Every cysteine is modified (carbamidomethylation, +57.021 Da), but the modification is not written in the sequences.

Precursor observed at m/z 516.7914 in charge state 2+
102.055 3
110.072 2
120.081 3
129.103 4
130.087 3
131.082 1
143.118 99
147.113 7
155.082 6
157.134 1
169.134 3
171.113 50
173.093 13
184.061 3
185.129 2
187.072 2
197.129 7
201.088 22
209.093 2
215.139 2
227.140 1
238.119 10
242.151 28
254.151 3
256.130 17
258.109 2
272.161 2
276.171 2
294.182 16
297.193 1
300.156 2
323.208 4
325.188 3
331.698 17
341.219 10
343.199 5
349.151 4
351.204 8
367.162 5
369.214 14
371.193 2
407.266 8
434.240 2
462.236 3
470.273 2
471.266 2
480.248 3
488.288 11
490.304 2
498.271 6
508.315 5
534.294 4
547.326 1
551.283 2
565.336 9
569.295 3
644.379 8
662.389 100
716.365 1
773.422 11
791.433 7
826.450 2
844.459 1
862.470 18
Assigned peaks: {"147.113": "y1", "294.182": "y2", "407.266": "y3", "508.315": "y4", "565.336": "y5", "662.389": "y6", "331.698": "y6²⁺", "791.433": "y7", "862.470": "y8", "171.113": "b2", "242.151": "b3", "371.193": "b4", "129.103": "y1-H2O", "130.087": "y1-NH3", "276.171": "y2-H2O", "490.304": "y4-H2O", "547.326": "y5-H2O", "644.379": "y6-H2O", "773.422": "y7-H2O", "844.459": "y8-H2O", "143.118": "a2", "343.199": "a4", "155.082": "int PG", "157.134": "int LA-CO", "173.093": "int AE-CO", "185.129": "int LA", "197.129": "int TL-H2O", "201.088": "int AE", "215.139": "int TL", "238.119": "int PGT-H2O", "254.151": "int GTL-H2O", "256.130": "int PGT", "272.161": "int GTL", "369.214": "int PGTL", "102.055": "immonium E", "120.081": "immonium F"}
Peptide matches:
1) GLAEPGTLFK | 99%
Elemental formula: C48H77N11O14
Theoretical neutral mass: 1031.5651 Da
Backbone bonds with an ion: 8 of 9
Observed mass: 1031.568 Da
Residues whose order the peaks leave open: G1-L2

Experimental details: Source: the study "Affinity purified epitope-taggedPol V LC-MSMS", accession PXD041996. The sample was obtained from Arabidopsis thaliana. RNA polymerase V was affinity purified from an Arabidopsis thaliana T87 cell line stably expressing FLAG-tagged NRPE1 and analysed by LC-MS/MS to confirm its subunit composition, supporting a cryo-EM structure of the Pol V elongation complex bound to KTF1. A single run was acquired. Sample conditions: strain: T87 cell line; material: cultured cells; genotype: stably expressing 3xFLAG-10xHis-NRPE1 and GFP; extract: anti-FLAG affinity purified Pol V complex; medium: JPL3 medium. The proteins were cleaved with trypsin. Which instrument and fragmentation? Q Exactive and HCD.